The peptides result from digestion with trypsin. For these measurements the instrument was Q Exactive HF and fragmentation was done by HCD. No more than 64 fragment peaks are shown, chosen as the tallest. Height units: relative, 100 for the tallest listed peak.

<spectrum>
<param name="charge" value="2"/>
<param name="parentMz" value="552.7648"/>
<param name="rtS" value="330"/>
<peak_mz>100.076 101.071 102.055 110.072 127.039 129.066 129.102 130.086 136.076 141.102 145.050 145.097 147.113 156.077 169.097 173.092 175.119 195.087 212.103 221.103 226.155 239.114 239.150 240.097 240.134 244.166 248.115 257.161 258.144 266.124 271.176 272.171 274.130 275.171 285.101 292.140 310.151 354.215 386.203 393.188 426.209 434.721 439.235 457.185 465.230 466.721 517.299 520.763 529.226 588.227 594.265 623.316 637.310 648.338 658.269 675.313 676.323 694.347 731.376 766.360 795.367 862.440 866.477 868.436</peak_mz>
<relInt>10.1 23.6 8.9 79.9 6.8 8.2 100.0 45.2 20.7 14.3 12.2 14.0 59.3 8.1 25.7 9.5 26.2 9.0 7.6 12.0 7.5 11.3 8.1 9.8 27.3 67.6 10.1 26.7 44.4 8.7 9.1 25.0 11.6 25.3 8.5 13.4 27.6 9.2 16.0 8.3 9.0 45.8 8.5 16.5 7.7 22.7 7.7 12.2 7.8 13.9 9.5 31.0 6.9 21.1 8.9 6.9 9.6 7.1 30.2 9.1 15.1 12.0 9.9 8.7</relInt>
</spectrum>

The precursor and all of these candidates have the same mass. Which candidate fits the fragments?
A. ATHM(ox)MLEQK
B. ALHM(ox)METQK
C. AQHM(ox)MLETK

The answer is ATHM(ox)MLEQK, option A.

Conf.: very high
Peak annotations: y1-18 = 129.102 | imm H = 110.072 | y1 = 147.113 | y7-64^2 = 434.721 | y1-17 = 130.086 | y2-17 = 258.144 | y6-64 = 731.376 | b3 = 310.151 | y2-18 = 257.161 | y2 = 275.171 | imm Q = 101.071 | y7^2 = 466.721 | y5 = 648.338 | b4 = 457.185 | y3-18 = 386.203 | y6 = 795.367 | a2 = 145.097 | b5 = 588.227 | b3-18 = 292.140 | parent-64^2 = 520.763 | b2 = 173.092 | b7-64 = 766.360 | imm E = 102.055 | y7-64 = 868.436 | b4-64 = 393.188 | internal HM(ox)ML = 529.226 | y4 = 517.299 | b6-64 = 637.310